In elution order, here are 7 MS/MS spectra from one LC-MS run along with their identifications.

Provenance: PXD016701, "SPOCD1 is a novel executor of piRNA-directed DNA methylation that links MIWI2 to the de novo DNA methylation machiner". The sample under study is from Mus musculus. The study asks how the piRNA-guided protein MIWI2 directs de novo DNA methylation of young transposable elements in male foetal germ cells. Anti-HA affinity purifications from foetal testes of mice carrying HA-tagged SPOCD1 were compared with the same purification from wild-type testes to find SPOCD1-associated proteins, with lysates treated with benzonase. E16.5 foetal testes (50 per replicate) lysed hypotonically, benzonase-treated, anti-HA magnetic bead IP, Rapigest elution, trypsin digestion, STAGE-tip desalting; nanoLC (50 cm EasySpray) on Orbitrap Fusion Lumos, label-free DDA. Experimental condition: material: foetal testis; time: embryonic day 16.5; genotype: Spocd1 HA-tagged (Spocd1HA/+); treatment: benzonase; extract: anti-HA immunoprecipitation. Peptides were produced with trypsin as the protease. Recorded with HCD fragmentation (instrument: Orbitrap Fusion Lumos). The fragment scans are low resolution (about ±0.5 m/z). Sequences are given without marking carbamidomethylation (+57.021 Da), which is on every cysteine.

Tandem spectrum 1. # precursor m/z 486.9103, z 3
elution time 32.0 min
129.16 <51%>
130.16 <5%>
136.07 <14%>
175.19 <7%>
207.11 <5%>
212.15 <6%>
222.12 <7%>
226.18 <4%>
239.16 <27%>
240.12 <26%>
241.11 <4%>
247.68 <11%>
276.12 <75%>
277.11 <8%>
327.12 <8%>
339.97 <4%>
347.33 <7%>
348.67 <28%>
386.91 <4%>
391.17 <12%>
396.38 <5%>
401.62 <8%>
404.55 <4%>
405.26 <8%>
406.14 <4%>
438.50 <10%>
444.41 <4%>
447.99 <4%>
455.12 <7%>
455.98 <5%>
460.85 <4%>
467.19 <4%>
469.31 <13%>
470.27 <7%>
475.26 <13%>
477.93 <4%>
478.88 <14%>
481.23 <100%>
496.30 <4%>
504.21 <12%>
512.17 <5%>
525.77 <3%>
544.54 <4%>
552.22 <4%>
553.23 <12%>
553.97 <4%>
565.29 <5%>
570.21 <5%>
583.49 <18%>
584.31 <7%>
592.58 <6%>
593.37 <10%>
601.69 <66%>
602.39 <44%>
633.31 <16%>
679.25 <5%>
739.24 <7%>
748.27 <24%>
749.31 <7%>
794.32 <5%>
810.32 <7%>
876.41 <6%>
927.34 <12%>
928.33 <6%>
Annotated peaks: precursor-H2O³⁺ = 481.23; y2 = 276.12; y10²⁺ = 601.69; b2²⁺ = 129.16; b2-H2O = 239.16; y6 = 748.27; b10-H2O²⁺ = 583.49; y5 = 633.31; b8-H2O²⁺ = 469.31; y4 = 504.21; y9²⁺ = 553.23; y3 = 391.17; y10³⁺ = 401.62; y1 = 175.19; y6 13C = 749.31; y7 = 876.41; b5-H2O = 565.29; y8²⁺ = 496.30
First choice: QKPNDKDELDTR
Confidence in the match: 0.99
Error: -1.3 ppm | Bonds covered: 10 of 11 | Precursor neutral mass: 1457.709 Da | Residues the ladder does not order: Q1-K2

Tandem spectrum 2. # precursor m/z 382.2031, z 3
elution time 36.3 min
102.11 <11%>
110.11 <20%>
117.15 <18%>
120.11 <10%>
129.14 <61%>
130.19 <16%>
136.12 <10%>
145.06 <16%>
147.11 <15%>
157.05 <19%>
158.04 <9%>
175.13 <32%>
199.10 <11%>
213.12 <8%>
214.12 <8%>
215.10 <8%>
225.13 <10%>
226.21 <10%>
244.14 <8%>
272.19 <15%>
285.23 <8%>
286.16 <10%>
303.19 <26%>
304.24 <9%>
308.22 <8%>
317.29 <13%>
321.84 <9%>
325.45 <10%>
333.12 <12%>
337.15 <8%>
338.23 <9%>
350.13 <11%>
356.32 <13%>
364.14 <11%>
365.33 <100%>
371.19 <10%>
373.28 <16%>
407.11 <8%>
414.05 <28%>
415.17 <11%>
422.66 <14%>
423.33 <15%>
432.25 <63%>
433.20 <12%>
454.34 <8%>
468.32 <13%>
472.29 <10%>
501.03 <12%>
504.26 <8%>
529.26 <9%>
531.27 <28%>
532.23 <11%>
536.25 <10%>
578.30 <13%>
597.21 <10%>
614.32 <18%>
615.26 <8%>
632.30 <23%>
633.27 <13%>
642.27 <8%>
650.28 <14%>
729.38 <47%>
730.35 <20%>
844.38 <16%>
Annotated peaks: y6²⁺ = 365.33; y3 = 432.25; y6 = 729.38; y1 = 175.13; y4 = 531.27; y5 = 632.30; y6 13C = 730.35; y1-H2O = 157.05; b7 or y5-H2O = 614.32; y7 = 844.38; b2 = 145.06; y7²⁺ = 422.66; y3 13C = 433.20; y9²⁺ = 501.03; y4 13C = 532.23; y8²⁺ = 472.29; y2-H2O = 286.16; y10²⁺ = 529.26; y6³⁺ = 244.14
First choice: SGGVDPTVKER
Confidence in the match: 0.99
Error: -0.8 ppm | Bonds covered: 9 of 10 | Precursor neutral mass: 1143.587 Da | Residues the ladder does not order: K9-E10

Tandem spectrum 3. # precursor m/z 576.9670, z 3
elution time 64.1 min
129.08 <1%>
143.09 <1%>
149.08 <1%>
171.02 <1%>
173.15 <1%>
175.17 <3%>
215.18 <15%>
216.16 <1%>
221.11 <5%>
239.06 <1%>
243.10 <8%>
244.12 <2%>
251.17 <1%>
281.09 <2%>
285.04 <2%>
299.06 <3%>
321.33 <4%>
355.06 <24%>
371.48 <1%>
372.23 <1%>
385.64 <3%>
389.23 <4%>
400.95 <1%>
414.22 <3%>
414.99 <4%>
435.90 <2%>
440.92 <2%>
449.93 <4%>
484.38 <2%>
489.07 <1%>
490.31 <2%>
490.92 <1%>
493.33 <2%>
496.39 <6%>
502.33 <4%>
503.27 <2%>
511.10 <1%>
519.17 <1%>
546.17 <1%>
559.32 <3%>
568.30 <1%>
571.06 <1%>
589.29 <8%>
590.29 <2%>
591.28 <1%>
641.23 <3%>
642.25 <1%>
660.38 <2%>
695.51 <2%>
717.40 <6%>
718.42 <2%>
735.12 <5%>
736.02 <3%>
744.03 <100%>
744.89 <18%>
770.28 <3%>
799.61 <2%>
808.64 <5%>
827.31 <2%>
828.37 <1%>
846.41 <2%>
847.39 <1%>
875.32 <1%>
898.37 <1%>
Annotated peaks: y15²⁺ = 744.03; a2 = 215.18; b2 = 243.10; y7 = 717.40; y3 = 389.23; y4 = 502.33; y1 = 175.17; y8 = 846.41; y7 13C = 718.42; y14²⁺ = 695.51; y4 13C = 503.27; y8 13C = 847.39
First choice: LEPGRGASDEGASLTLR
Confidence in the match: 0.99
Error: -0.6 ppm | Bonds covered: 7 of 16 | Precursor neutral mass: 1727.879 Da | Residues the ladder does not order: L1-E2, G4-D9, G11-S13, T15-L16

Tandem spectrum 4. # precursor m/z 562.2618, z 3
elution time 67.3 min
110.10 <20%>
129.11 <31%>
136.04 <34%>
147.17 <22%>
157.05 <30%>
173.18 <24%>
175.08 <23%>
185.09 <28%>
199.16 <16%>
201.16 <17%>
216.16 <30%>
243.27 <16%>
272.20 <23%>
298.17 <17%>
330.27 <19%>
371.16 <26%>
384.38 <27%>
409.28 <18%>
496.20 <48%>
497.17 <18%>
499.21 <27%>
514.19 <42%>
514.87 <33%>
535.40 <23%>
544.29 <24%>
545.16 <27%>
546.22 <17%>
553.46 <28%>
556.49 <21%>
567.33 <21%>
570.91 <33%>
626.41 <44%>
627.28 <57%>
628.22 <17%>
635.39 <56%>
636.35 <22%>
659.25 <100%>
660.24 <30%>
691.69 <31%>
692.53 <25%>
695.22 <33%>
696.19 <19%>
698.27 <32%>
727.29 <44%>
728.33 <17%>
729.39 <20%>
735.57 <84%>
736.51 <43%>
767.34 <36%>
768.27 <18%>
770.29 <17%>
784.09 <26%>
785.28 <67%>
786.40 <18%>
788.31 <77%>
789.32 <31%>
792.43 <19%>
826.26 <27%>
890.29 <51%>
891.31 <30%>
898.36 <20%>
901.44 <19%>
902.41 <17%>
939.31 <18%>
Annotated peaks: y12²⁺ = 735.57; y10²⁺ = 635.39; y7 = 890.29; y6 = 727.29; y8²⁺ = 514.19; immonium Y = 136.04; y9²⁺ = 570.91; y11²⁺ = 691.69; b2 = 216.16; y7 13C = 891.31; y1-H2O = 157.05; b5 = 545.16; y1 = 175.08; precursor-H2O³⁺ = 556.49; y5 = 567.33; immonium H = 110.10; y13²⁺ = 792.43; y3 = 409.28; y6 13C = 728.33
First choice: TNSIELHYCTGAYR
Confidence in the match: 0.99
Error: -2.3 ppm | Bonds covered: 11 of 13 | Precursor neutral mass: 1683.764 Da | Residues the ladder does not order: T10-G11, A12-Y13

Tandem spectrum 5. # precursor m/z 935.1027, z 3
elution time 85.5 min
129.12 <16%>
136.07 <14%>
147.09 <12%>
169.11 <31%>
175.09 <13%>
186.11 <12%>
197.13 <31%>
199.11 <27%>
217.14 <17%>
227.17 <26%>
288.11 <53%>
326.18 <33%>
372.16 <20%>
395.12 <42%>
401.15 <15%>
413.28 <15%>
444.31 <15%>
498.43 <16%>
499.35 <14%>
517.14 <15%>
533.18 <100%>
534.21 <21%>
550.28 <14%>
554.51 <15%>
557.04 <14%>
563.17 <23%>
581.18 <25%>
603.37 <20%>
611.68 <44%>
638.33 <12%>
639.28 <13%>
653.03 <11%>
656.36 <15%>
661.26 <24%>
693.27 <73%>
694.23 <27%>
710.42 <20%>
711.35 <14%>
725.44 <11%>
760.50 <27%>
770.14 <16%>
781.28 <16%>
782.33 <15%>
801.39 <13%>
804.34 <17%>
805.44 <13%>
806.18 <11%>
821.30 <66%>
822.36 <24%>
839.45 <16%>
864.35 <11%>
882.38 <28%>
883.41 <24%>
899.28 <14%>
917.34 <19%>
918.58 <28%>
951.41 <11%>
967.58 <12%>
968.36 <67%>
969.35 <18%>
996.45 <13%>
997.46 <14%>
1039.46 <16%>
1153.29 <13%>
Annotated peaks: y4 = 533.18; y5 = 693.27; y7 = 968.36; y6 = 821.30; b11²⁺ = 611.68; b3 = 326.18; b8 = 882.38; b17²⁺ = 918.58; b14-H2O²⁺ = 760.50; y5 13C = 694.23; a2 = 199.11; b2 = 227.17; b12²⁺ = 661.26; y6 13C = 822.36; b10²⁺ = 563.17; y4 13C = 534.21; b6 = 710.42; y7 13C = 969.35; b7 = 781.28; y8 = 1039.46; b4 = 413.28; b5 = 550.28; b9 = 996.45; y1 = 175.09
First choice: ILVSHCATNEPVESINAFQCPTCR
Confidence in the match: 0.99
Error: -0.9 ppm | Bonds covered: 17 of 23 | Precursor neutral mass: 2802.286 Da | Residues the ladder does not order: E13-N16, P21-C23

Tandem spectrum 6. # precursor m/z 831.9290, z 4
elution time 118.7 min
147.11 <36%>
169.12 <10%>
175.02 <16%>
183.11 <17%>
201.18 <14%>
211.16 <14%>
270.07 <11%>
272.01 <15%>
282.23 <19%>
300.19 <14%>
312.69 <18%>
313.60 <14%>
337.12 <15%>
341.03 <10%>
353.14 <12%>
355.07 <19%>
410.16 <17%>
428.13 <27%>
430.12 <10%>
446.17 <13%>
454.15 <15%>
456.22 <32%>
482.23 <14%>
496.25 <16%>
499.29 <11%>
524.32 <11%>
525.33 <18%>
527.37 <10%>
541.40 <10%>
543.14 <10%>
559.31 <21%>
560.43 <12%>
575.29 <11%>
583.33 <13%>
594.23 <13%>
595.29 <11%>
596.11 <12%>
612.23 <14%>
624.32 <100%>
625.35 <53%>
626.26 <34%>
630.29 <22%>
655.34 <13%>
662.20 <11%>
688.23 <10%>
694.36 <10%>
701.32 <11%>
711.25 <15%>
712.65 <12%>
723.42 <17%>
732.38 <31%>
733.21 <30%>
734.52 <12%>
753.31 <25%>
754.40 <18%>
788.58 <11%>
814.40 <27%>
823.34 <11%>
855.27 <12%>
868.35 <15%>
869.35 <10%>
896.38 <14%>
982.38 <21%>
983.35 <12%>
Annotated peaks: y6 = 624.32; y6 13C = 625.35; a2 = 147.11; y4 = 456.22; y14²⁺ = 732.38; b5-H2O = 428.13; y7 = 753.31; b7 = 630.29; y9 = 982.38; b6 = 559.31; y1 or b2 = 175.02; y8 = 868.35; b7-H2O = 612.23; b5 = 446.17; y9 13C = 983.35; b3-H2O or y2-H2O = 270.07; y5 = 527.37; y8 13C = 869.35
First choice: SSLSALAPAPAPVEQEAELPLAAENDEPAPALR
Confidence in the match: 0.90
Error: -0.5 ppm | Bonds covered: 10 of 32 | Precursor neutral mass: 3323.687 Da | Residues the ladder does not order: S1-A5, P8-L19, P20-E24, P30-R33

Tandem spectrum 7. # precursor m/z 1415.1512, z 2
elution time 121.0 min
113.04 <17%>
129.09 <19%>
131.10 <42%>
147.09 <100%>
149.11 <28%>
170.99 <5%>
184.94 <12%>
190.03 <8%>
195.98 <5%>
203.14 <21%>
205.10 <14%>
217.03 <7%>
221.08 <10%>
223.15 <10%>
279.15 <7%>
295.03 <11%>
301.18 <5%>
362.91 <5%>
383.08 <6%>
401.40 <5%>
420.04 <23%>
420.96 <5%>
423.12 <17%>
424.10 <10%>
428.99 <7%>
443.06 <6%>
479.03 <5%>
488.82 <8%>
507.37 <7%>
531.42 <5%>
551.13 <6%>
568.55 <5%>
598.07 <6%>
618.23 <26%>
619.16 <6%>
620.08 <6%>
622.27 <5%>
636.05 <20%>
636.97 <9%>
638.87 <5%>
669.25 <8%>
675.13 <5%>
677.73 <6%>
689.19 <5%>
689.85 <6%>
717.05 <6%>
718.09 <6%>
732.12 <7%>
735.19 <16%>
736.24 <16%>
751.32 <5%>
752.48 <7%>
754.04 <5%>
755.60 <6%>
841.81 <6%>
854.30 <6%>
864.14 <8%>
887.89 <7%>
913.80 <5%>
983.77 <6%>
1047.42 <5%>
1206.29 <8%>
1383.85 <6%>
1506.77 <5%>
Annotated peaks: y1 = 147.09; b5-H2O = 618.23; b3 = 420.04; b5 = 636.05; y1-H2O = 129.09; y3 = 423.12; b6 = 735.19; b5 13C = 636.97; b7 = 864.14; b1 = 190.03; b5-H2O 13C = 619.16; b6-H2O = 717.05; y4 = 551.13; y13²⁺ = 754.04; y13 = 1506.77; y6 = 751.32; b3 13C = 420.96; a4 = 479.03; y5 = 622.27
First choice: [+42.0106]-M[+15.9949]DDSEVESTASILASVKEQEAQFEK
Confidence in the match: 0.99
Error: -1.1 ppm | Bonds covered: 11 of 24 | Precursor neutral mass: 2828.288 Da | Residues the ladder does not order: S4-E5, S8-I12, L13-Q19, F23-E24